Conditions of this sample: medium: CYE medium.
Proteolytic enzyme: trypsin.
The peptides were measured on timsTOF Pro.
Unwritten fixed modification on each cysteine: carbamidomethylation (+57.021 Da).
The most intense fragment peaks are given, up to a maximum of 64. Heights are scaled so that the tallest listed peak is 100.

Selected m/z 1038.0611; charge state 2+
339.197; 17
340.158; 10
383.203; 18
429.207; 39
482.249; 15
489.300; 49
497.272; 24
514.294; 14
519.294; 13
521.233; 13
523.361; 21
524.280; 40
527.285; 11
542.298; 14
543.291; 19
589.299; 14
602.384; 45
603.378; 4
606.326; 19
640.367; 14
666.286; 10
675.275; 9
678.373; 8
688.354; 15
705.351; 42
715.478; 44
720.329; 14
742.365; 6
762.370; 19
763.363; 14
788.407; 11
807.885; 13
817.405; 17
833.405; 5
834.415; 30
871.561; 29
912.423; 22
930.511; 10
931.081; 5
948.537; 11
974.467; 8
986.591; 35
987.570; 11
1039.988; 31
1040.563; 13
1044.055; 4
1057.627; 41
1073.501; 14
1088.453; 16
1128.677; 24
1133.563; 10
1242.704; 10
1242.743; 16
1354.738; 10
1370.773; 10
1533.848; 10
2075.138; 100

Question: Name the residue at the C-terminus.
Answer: Lysine, i.e. K.

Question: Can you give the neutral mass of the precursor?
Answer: 2074.108 Da; that is (m/z − 1.00728) times 2.

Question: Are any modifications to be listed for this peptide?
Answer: Yes, it bears deamidation on N14.

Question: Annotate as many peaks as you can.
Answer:
- 489.300: y4
- 602.384: y5
- 715.478: y6
- 705.351: b8
- 1057.627: y10
- 524.280: b7-18
- 429.207: b6
- 986.591: y9
- 871.561: y8
- 1128.677: y11
- 762.370: b9
- 542.298: b7
- 930.511: y19^2
- 1242.704: y12
- 340.158: b5-18
- 1370.773: y14
- 1533.848: y15
- 833.405: b10

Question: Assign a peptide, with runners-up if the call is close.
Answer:
1. GGTAAALYGANAAN[Deamidated]GVILIQTK (almost certain, 99%)

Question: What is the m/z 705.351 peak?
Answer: m/z 705.351 is b8: the first 8 residues (GGTAAALY), charge 1+.

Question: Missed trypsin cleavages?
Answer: No missed sites.

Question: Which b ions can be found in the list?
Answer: b6, b7, b8, b9 and b10.